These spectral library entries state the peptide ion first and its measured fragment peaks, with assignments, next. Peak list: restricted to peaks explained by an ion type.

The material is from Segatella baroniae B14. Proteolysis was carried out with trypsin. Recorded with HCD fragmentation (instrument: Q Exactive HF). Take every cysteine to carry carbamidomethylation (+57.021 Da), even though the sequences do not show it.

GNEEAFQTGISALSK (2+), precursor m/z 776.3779
120.081 32 immonium F
129.102 22 y1-H2O
130.086 9 y1-NH3
147.113 20 y1
155.045 25 b2-NH3
172.071 56 b2
201.087 8 internal EA
216.134 11 y2-H2O
234.144 64 y2
241.081 16 internal EE-H2O
244.092 8 internal NE
259.092 17 internal EE
276.134 9 internal FQ
283.101 6 b3-H2O
284.087 39 b3-NH3
301.113 39 b3
312.118 13 internal EEA-H2O
330.129 16 internal EEA
347.228 23 y3
355.122 6 internal NEE-H2O
373.135 8 internal NEE
413.128 20 b4-NH3
418.265 23 y4
430.154 13 b4
434.204 7 internal FQTG
483.177 9 b5-H2O
484.166 16 b5-NH3
501.189 15 b5
505.298 70 y5
631.230 8 b6-NH3
675.403 70 y7
886.496 19 y9-H2O
887.484 47 y9-NH3
904.508 60 y9
1033.568 10 y10-H2O
1051.577 100 y10
1122.615 67 y11
1233.647 7 y12-H2O
1251.655 26 y12
Estimated confidence: 0.90

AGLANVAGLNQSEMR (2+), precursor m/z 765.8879
157.133 3 internal LA-CO
175.119 8 y1
185.129 4 internal LA
186.087 5 internal AN
186.123 3 internal NV-CO
214.117 2 internal NV
242.149 17 b3
243.107 3 internal NQ
285.154 6 internal ANV
285.190 4 a4
299.171 4 internal LAN
306.158 6 y2
313.186 5 b4
356.190 3 internal LNQ
410.199 16 b5-NH3
427.225 5 b5
522.233 4 y4
580.305 3 b7-NH3
650.289 4 y5
877.417 12 y7
917.408 3 y8-NH3
934.439 60 y8
988.454 4 y9-NH3
1005.476 100 y9
1104.544 20 y10
1201.555 3 y11-NH3
1218.587 23 y11
1289.627 6 y12
Estimated confidence: 0.99